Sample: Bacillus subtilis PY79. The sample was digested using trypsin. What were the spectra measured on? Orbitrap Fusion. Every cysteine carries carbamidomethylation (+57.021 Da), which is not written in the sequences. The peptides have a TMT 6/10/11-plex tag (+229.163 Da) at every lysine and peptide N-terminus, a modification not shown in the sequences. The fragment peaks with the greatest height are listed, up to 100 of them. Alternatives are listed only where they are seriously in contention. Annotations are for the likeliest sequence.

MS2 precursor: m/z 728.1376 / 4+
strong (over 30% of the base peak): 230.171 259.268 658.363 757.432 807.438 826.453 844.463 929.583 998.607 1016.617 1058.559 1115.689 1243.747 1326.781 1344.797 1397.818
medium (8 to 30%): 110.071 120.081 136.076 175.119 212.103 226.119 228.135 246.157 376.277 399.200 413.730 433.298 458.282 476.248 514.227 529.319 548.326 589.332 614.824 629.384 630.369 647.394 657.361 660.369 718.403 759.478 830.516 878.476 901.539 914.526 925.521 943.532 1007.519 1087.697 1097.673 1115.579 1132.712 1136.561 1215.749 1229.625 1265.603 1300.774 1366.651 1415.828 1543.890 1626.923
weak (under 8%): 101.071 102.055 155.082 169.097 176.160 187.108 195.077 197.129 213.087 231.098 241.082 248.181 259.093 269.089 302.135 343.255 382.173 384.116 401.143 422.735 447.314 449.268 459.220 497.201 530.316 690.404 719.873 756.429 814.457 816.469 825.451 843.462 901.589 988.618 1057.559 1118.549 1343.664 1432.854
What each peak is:
mz,ion
101.071,imm Q
102.055,imm E
120.081,imm F
169.097,VS-18 internal
175.119,y1
187.108,VS internal
213.087,TE-18 internal
228.135,VQ internal
230.171,cleaved tag
231.098,TE internal
241.082,EE-18 internal
246.157,y2
259.093,EE internal
302.135,TEA internal
459.220,y4-17
476.248,y4
589.332,y5
660.369,y6
759.478,b3
807.438,y7
814.457,b12-17^2
830.516,b4
878.476,y8
901.589,a5
929.583,b5
988.618,a6
998.607,b6-18
1007.519,y9
1016.617,b6
1087.697,a7
1097.673,b7-18
1115.689,b7
1118.549,y10-18
1136.561,y10
1215.749,a8
1243.747,b8
1265.603,y11
1326.781,b9-18
1344.797,b9
1366.651,y12
1397.818,b10-18
1415.828,b10
1543.890,b11
1626.923,b12-18
First choice: KGDAVSVQTAQTEEEAFALTEAR, 99%
Formula: C119[13C]8H207N31[15N]2O44
Calculated monoisotopic mass: 2908.5184 Da
Intensity explained: 53%
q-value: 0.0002
Protein: Glycolate oxidase subunit GlcD (glcD, P94535)
Residues: 301-323
Species: Bacillus subtilis
Precursor neutral mass: 2908.521 Da
Residues whose order the peaks leave open: K1-D3, T20-E21